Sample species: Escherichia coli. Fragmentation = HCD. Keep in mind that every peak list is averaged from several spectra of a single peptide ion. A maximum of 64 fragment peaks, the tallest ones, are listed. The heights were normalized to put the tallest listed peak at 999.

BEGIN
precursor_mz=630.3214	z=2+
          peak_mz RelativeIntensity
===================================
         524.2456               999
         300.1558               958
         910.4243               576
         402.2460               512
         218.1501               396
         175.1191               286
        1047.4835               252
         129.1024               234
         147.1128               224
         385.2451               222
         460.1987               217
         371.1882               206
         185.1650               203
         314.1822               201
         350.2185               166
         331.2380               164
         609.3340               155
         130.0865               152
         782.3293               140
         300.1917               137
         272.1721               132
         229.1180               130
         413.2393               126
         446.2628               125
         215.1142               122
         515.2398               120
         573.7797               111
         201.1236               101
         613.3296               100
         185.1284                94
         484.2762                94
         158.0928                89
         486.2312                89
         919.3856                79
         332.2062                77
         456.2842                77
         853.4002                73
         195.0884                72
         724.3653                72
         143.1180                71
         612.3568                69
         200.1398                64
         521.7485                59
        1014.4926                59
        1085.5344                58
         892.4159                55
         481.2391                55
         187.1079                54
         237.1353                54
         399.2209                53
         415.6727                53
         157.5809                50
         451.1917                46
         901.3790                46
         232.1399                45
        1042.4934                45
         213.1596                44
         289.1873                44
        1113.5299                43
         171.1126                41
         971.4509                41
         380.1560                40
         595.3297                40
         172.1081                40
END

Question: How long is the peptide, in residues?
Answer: 12 residues in total.

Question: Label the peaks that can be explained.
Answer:
147.1128	y1
218.1501	y2
289.1873	y3
724.3653	y7
853.4002	y8
910.4243	y9
1047.4835	y10
524.2456	y10²⁺
573.7797	y11²⁺
213.1596	b2
350.2185	b3
971.4509	b9
486.2312	b9²⁺
1042.4934	b10
521.7485	b10²⁺
1113.5299	b11
129.1024	y1-H2O
130.0865	y1-NH3
200.1398	y2-H2O
201.1236	y2-NH3
892.4159	y9-H2O
515.2398	y10-H2O²⁺
332.2062	b3-H2O
185.1650	a2
1014.4926	a10
1085.5344	a11
143.1180	internal-GL-CO
171.1126	internal-GL
195.0884	internal-HG
237.1353	internal-VH

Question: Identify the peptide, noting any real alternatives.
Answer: LVHGEDGLQAAK with a sodium ion in place of a proton (+21.982 Da); the site is not settled
Conf.: 99%
Alternative assignments: none

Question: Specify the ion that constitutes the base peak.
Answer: m/z 524.2456 = y10²⁺; the last 10 residues (HGEDGLQAAK), charge 2+.